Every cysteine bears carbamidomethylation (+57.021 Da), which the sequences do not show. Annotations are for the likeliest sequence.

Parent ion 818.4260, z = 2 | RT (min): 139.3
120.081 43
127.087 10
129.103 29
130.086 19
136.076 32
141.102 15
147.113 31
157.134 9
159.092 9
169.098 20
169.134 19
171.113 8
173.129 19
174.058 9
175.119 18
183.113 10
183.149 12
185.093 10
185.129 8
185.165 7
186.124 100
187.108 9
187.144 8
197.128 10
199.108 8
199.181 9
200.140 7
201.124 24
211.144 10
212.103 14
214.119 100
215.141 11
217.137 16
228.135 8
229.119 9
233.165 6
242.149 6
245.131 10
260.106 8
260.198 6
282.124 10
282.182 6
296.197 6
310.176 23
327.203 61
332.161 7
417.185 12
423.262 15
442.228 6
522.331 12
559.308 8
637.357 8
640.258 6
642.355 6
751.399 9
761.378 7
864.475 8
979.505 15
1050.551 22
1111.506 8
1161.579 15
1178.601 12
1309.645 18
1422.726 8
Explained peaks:
147.113,y1
310.176,y2
423.262,y3
522.331,y4
637.357,y5
751.399,y6
864.475,y7
979.505,y8
1050.551,y9
1178.601,y10
1309.645,y11
1422.726,y12
214.119,b2
327.203,b3
129.103,y1-H2O
130.086,y1-NH3
1161.579,y10-NH3
186.124,a2
200.140,LN-CO internal
201.124,DL-CO internal
217.137,LM-CO internal
228.135,LN internal
229.119,DL internal
245.131,LM internal
260.106,MQ internal
442.228,LNDV internal
136.076,imm Y
First choice: NVLMQADLNDVLYK [near certain]
PTMs: none; Mass error: +2.2 ppm; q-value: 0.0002; Protein's organism: Caenorhabditis elegans; Order not shown by the fragments: N1-V2

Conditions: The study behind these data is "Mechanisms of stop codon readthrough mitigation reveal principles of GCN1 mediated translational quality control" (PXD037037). The study's record names Caenorhabditis elegans and Homo sapiens. The digesting enzyme was trypsin. Fragmentation was carried out by HCD, with Q Exactive HF as the instrument.